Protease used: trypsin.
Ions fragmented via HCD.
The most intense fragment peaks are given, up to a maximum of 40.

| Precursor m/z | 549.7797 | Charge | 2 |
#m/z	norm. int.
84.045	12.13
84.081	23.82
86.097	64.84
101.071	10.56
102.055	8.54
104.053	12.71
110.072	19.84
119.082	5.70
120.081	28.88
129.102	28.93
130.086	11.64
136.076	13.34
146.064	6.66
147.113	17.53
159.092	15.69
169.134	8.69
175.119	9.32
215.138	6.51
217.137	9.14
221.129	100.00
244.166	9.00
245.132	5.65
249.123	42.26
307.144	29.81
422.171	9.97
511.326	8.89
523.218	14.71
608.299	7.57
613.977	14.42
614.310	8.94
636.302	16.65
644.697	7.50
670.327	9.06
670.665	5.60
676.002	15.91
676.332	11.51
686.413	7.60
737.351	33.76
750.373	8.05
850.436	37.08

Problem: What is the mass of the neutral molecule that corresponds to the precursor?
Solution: Subtract 1.00728 from the m/z and multiply the result by 2: 1097.545 Da.

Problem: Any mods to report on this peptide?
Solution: Yes: carbamidomethylation on C8.

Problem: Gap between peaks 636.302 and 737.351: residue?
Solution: The difference is 101.049, which corresponds to threonine (T), residue mass 101.048.

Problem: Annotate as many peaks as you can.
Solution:
  147.11 y1 +K
  307.14 y2 +C(cam)
  422.17 y3 +D
  523.22 y4 +T
  636.30 y5 +L
  737.35 y6 +T
  850.44 y7 +L
  249.12 b2 +TF
  129.10 y1-H2O
  130.09 y1-NH3
  221.13 a2
  215.14 int LT
  84.08 immonium K-NH3
  86.10 immonium L/I
  120.08 immonium F

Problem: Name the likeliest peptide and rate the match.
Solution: TFLTLTDC(cam)K
Est. probability: 99%

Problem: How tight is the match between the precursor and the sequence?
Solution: Referenced to the computed m/z of 549.7786, the error is +2.0 ppm.

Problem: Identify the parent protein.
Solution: Zinc finger and BTB domain-containing protein 5 (ZBTB5, O15062), residues 621 to 629.

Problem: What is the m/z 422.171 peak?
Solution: m/z 422.171 = y3; the last 3 residues (DCK), charge 1+.